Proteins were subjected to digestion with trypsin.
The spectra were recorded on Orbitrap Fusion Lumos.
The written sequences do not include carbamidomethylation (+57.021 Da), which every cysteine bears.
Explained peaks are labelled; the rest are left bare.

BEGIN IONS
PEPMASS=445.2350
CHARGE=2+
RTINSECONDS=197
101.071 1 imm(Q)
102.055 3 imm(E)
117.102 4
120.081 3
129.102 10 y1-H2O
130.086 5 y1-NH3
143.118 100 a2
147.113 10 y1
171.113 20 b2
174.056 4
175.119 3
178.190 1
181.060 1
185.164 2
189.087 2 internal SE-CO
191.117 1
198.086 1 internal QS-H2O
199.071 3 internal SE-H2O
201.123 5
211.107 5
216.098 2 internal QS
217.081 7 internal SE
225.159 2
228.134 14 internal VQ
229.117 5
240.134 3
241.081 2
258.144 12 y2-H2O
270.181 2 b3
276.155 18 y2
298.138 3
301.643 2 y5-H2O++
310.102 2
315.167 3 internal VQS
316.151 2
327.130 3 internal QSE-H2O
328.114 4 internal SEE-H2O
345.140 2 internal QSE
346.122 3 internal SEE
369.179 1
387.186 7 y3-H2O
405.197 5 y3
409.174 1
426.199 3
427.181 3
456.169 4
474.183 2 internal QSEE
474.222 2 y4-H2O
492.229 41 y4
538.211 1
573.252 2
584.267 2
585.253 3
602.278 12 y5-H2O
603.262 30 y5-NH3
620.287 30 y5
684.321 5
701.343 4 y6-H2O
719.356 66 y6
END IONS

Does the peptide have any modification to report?
No, none to report.

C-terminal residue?
K = lysine.

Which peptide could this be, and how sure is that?
1) GIVQSEEK (high)

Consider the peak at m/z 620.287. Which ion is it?
The peak at m/z 620.287 is the ion y5, which here means the last 5 residues (QSEEK), charge 1+.

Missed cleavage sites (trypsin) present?
The peptide contains none.